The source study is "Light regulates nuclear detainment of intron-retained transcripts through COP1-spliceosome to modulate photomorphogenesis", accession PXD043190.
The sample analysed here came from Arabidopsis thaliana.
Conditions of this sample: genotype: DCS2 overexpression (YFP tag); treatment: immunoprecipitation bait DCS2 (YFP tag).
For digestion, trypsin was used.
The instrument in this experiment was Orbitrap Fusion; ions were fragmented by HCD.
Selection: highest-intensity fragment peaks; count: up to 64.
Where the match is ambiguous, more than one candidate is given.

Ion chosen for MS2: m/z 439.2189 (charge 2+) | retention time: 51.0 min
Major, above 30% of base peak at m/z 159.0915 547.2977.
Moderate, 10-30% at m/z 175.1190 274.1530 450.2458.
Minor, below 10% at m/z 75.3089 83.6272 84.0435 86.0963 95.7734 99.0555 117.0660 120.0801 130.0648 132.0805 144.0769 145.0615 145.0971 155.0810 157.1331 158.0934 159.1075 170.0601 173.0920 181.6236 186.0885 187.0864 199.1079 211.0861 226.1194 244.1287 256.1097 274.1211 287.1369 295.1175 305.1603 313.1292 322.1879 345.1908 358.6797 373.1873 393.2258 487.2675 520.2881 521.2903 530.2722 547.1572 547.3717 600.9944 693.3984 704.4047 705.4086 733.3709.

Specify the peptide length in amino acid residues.
Length: 8 residues.

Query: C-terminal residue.
R, that is, arginine.

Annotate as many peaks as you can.
a2 117.0660, immonium F 120.0801, b2 145.0615, int. PG 155.0810, y1-NH3 158.0934, immonium W 159.0915, y1 175.1190, int. PGA 226.1194, int. SW-H2O 256.1097, int. SW 274.1211, y5^2 274.1530, y2-NH3 305.1603, b3-H2O 313.1292, y2 322.1879, y6-NH3^2 358.6797, int. PGAF 373.1873, y3 393.2258, y4 450.2458, y5-NH3 530.2722, y5 547.2977, y6 733.3709

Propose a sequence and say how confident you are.
GSWPGAFR (prob. 0.99)

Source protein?
Acetyl-coenzyme A synthetase, chloroplastic/glyoxysomal (ACS, B9DGD6), residues 564 to 571; it is shared, with other genes numbering 3.

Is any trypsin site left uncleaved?
It has none.

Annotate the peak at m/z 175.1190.
The ion observed at m/z 175.1190 is y1. It represents the last residue (R), charge 1+.

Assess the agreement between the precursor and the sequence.
The m/z calculates to 439.2194, so the error is -1.1 ppm.